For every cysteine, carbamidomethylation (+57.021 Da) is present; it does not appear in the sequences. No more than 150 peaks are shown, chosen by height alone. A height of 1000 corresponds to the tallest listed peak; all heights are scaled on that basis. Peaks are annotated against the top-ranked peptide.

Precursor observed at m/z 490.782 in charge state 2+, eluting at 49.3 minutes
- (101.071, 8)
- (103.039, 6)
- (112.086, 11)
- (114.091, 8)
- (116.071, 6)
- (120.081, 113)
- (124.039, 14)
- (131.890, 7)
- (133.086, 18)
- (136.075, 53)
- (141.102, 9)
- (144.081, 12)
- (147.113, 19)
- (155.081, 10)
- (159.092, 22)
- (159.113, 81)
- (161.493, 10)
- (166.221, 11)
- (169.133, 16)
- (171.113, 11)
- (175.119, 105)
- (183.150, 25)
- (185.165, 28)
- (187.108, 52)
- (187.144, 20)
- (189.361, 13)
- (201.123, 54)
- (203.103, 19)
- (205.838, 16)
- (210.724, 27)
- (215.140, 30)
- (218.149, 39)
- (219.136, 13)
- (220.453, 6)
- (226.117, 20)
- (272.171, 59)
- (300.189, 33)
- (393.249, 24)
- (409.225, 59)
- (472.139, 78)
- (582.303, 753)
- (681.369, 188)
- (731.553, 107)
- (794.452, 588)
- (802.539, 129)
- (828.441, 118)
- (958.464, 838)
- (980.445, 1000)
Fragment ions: 175.12 [y1], 582.30 [y4], 681.37 [y5], 794.45 [y6], 187.11 [b2], 300.19 [b3], 159.11 [a2], 112.09 [R-17 immonium], 120.08 [F immonium], 136.08 [Y immonium]
Candidates:
1. SVLVPYFR, probability 0.99
Modifications: none
Molecular formula: C48H73N11O11
Explained intensity: 40%
Bonds covered: 4 of 7
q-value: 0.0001
Source protein: BP28 C-terminal domain-containing protein (CHLRE_12g548000v5, A0A2K3D6D3)
Measured neutral mass: 979.549 Da

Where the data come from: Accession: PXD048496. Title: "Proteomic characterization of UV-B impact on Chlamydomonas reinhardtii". The sample was obtained from Chlamydomonas reinhardtii. Proteins were subjected to digestion with trypsin. Data acquired on Q Exactive HF.